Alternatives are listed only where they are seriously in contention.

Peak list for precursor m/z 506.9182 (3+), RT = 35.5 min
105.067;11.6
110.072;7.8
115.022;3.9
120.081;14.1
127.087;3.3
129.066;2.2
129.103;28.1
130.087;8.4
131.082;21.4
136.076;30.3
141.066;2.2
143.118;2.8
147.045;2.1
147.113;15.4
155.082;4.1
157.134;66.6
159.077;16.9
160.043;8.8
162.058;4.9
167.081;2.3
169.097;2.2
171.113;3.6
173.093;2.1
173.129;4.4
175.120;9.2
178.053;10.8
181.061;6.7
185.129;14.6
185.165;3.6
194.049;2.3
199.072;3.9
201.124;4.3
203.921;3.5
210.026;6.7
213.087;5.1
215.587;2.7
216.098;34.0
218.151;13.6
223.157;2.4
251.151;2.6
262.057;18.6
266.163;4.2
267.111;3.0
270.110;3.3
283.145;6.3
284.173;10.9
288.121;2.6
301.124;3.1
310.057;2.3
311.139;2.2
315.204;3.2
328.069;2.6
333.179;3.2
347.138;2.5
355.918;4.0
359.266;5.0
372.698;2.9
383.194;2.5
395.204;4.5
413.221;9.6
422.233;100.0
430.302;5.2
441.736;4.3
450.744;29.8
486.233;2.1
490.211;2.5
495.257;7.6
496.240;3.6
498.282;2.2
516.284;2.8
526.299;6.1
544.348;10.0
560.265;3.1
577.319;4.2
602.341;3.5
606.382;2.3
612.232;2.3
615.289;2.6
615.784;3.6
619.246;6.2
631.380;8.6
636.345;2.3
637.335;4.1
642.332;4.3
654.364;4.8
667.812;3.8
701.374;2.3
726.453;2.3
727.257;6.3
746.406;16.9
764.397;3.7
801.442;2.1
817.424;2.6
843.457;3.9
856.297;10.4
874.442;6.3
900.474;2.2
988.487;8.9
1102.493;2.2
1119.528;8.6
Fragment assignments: y1 +K (147.113), y2 +H (284.173), y3 +E (413.221), y4 +I (526.299), y5 +Q (654.364), y6 +Y (817.424), y7 +G (874.442), y8 +N (988.487), y9 +M (1119.528), y9^2+ (560.265), y11^2+ +SQ (667.812), b2 +AI (185.129), y1-H2O (129.103), y1-NH3 (130.087), y2-H2O (266.163), y3-H2O (395.204), y5-H2O (636.345), y5-NH3 (637.335), y8-NH3^2+ (486.233), y9-NH3 (1102.493), y10-H2O^2+ (615.289), y10-NH3^2+ (615.784), b4-NH3 (383.194), a2 (157.134), internal SQM (347.138), Imm-H (110.072), Imm-Y (136.076)
Peptide candidates:
* AISQMNGYQIEHK (confidence 0.99)
Modifications: none; Mass error: +2.0 ppm; Cleavages seen: 10 of 12; Protein match: RRM domain-containing protein (Esi_0079_0044, D7G6S0); Location: 218-230; Taxon: Ectocarpus siliculosus

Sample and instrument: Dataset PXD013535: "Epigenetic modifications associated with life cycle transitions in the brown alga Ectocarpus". The analysed material came from Ectocarpus siliculosus. Sample details: strain: Ec32; material: histones from isolated nuclei; extract: acid-extracted histones, SDS-PAGE gel band, protease digest. Peptides were generated by digestion with trypsin. MS/MS on Q Exactive HF-X, fragmentation by HCD.